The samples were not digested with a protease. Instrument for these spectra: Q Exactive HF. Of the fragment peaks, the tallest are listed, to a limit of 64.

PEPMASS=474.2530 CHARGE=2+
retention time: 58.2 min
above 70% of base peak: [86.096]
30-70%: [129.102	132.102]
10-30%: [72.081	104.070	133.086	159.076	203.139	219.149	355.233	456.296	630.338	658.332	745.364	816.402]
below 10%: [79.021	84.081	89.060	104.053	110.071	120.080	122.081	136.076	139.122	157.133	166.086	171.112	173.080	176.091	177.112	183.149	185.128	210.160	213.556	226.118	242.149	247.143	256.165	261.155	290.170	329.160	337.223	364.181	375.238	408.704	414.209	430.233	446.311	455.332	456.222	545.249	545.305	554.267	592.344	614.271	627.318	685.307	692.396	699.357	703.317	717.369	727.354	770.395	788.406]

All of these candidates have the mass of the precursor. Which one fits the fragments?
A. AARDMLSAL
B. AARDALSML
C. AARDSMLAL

Result: A, AARDMLSAL.

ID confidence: very strong, 99%
Fragment annotation: 132.102 y1; 203.139 y2; 290.170 y3; 414.209 b4; 545.249 b5; 658.332 b6; 745.364 b7; 816.402 b8; 408.704 b8++; 185.128 y2-H2O; 727.354 b7-H2O; 364.181 b7-H2O++; 630.338 a6; 717.369 a7; 788.406 a8; 159.076 int(SA); 86.096 Imm-L/I; 104.053 Imm-M